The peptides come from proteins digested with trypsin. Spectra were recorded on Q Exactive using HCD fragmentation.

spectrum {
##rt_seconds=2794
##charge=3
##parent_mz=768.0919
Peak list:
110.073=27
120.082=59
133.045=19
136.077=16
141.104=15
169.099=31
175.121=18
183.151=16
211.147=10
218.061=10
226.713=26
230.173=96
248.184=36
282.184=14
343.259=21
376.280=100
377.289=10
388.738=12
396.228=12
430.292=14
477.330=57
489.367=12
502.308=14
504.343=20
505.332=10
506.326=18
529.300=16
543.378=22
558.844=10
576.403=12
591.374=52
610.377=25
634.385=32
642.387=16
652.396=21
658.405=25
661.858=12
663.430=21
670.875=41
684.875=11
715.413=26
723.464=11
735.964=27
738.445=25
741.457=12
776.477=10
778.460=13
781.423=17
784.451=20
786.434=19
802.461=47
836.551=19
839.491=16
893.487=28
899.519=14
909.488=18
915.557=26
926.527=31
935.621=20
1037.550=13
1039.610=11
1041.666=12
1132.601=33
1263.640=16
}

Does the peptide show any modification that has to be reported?
Yes, a TMT 6/10/11-plex tag on the N-terminus, deamidation on N4, carbamidomethylation on C8 and a TMT 6/10/11-plex tag on K17.

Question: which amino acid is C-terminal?
Residue: lysine (K).

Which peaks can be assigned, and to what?
y1 = 376.280, y2 = 504.343, y3 = 591.374, y4 = 738.445, y5 = 839.491, y6 = 926.527, y7 = 1039.610, b2 = 430.292, b3 = 543.378, b4 = 658.405, b6 = 802.461, b7 = 915.557, b9 = 1132.601, b10 = 1263.640, b6-H2O = 784.451, Imm-F = 120.082, Imm-C(cam) = 133.045, tag ion = 230.173, y1 iso1 = 377.289

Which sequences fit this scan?
[+229.1629]-TVLN[+0.9840]GSIC[+57.0215]GMLSTFSQK[+229.1629] (confidence 99%)

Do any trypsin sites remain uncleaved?
None.